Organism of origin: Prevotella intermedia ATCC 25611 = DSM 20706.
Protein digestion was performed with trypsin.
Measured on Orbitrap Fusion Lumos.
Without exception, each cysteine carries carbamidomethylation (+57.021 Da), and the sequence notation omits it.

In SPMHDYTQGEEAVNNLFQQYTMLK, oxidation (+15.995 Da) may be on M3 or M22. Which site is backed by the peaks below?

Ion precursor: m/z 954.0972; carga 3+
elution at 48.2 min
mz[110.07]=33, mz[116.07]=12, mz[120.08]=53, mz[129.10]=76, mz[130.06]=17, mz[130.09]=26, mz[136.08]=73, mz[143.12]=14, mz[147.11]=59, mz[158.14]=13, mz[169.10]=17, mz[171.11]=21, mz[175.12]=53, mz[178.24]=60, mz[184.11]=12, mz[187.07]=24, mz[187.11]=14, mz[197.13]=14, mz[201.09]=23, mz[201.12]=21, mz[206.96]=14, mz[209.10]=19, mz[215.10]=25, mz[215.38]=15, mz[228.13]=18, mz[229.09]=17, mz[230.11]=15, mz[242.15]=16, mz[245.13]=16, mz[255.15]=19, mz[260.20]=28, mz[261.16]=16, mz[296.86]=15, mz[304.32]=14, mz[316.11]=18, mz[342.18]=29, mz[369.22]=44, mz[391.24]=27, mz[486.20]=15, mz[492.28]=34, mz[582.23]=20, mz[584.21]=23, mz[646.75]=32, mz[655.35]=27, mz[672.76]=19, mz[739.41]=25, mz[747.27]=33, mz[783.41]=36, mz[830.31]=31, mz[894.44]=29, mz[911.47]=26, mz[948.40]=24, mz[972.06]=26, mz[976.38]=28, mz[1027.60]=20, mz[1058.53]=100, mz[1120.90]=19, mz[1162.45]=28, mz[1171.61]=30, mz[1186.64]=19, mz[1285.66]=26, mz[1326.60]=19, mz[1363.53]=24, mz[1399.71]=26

The signal assigned to y4+ at 492.28, y6+ at 783.41 and y8+ at 1058.53 is compatible with M3 and not with M22. SPM[+15.9949]HDYTQGEEAVNNLFQQYTMLK, modified at M3.

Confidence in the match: firm, 99%
Ion assignments: 110.07 imm. H | 120.08 imm. F | 129.10 y1-H2O+ | 130.09 y1-NH3+ | 136.08 imm. Y | 143.12 internal AV-CO | 147.11 y1+ | 171.11 internal AV | 187.07 internal GE | 201.09 internal EA | 228.13 internal NL | 229.09 internal NN | 230.11 internal TQ | 260.20 y2+ | 261.16 internal LF | 316.11 internal GEE | 342.18 internal NNL | 391.24 y3+ | 492.28 y4+ | 584.21 b5+ | 655.35 y5+ | 672.76 b12-H2O++ | 747.27 b6+ | 783.41 y6+ | 830.31 b7-H2O+ | 894.44 y7-NH3+ | 911.47 y7+ | 976.38 b8+ | 1058.53 y8+ | 1162.45 b10+ | 1171.61 y9+ | 1285.66 y10+ | 1399.71 y11+